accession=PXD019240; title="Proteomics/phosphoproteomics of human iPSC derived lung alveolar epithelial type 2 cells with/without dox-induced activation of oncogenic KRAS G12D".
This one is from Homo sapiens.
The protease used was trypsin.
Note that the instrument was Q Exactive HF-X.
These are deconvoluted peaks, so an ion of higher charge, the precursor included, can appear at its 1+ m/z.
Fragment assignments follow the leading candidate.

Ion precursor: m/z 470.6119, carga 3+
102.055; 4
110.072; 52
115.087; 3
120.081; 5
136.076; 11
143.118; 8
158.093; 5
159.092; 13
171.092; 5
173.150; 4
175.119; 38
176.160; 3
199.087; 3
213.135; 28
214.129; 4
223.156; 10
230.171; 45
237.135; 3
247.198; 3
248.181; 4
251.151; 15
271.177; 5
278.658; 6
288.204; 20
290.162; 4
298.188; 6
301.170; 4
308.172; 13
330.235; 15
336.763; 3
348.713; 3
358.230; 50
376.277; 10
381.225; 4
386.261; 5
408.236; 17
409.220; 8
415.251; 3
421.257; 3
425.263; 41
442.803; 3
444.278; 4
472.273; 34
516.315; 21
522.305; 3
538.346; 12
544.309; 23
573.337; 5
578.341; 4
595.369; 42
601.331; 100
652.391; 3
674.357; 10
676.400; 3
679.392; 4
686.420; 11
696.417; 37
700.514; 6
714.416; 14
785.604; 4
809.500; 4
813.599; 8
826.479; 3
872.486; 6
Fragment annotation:
| m/z | ion |
|---|---|
| 110.072 | imm H |
| 158.093 | y1-NH3 |
| 159.092 | imm W |
| 175.119 | y1 |
| 213.135 | y3++ |
| 223.156 | int IH-CO |
| 230.171 | intact tag |
| 251.151 | int IH |
| 271.177 | y2-NH3 |
| 288.204 | y2 |
| 298.188 | y5++ |
| 308.172 | int GIH |
| 330.235 | a1 |
| 348.713 | y6++ |
| 358.230 | b1 |
| 408.236 | y3-NH3 |
| 409.220 | int TGIH |
| 421.257 | int GIHL |
| 425.263 | y3 |
| 516.315 | a2 |
| 538.346 | y4 |
| 544.309 | b2 |
| 573.337 | a3 |
| 578.341 | y5-NH3 |
| 595.369 | y5 |
| 601.331 | b3 |
| 679.392 | y6-NH3 |
| 686.420 | a4 |
| 696.417 | y6 |
| 714.416 | b4 |
| 809.500 | y7 |
| 872.486 | b6 |
Match: [TMT6plex]-QWGLTGIHLR
How sure: very strong
Chemical formula: C62[13C]4H105N18[15N]O15
Theoretical neutral mass: 1408.8142 Da
Bond coverage: 9 of 9
Neutral mass: 1408.814 Da
Order not shown by the fragments: none